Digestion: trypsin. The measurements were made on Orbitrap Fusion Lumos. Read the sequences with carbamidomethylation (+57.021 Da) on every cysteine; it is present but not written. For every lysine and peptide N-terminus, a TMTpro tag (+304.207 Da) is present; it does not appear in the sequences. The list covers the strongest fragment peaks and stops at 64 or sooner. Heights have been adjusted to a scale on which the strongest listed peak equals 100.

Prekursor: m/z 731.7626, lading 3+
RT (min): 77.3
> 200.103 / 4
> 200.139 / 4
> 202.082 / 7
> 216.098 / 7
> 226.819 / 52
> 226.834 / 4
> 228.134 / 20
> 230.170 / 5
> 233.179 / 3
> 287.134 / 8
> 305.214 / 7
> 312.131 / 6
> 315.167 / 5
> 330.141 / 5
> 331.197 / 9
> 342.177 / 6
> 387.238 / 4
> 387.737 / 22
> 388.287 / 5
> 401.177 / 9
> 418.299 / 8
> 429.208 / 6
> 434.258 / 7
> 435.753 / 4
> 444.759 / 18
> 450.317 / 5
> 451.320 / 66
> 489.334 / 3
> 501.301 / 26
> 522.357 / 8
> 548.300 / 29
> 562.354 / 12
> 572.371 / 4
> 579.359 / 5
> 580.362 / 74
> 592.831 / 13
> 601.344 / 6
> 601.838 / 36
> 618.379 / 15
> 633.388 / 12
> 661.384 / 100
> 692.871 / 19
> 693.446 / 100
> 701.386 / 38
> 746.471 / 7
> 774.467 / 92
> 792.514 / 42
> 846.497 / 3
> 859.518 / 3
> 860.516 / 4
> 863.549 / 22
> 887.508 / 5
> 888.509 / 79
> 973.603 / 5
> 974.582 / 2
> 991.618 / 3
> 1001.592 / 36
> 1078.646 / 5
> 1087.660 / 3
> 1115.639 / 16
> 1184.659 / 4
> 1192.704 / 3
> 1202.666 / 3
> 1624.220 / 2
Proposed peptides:
1. ENLINLNSQAVLEK, firm
Mods: only the fixed ones
Molecular formula: C84[13C]14H167N21[15N]4O30
Precursor mass error: -0.1 ppm
Share of listed intensity explained: 71%
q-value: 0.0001
Measured neutral mass: 2192.266 Da
Order not fixed by the main ion series: none
Fragment annotation: 451.32: y1, 580.36: y2, 693.45: y3, 792.51: y4, 863.55: y5, 991.62: y6, 1078.65: y7, 434.26: b1, 548.30: b2, 661.38: b3, 774.47: b4, 888.51: b5, 1001.59: b6, 1115.64: b7, 1202.67: b8, 562.35: y2-H2O, 973.60: y6-H2O, 974.58: y6-NH3, 1184.66: b8-H2O, 633.39: a3, 746.47: a4, 860.52: a5, 200.10: internal QA, 200.14: internal NL-CO, 202.08: internal NS, 216.10: internal SQ, 228.13: internal NL, 287.13: internal SQA, 312.13: internal NSQ-H2O, 315.17: internal LNS, 330.14: internal NSQ, 342.18: internal NLN, 401.18: internal NSQA, 429.21: internal NLNS, 305.21: cleaved tag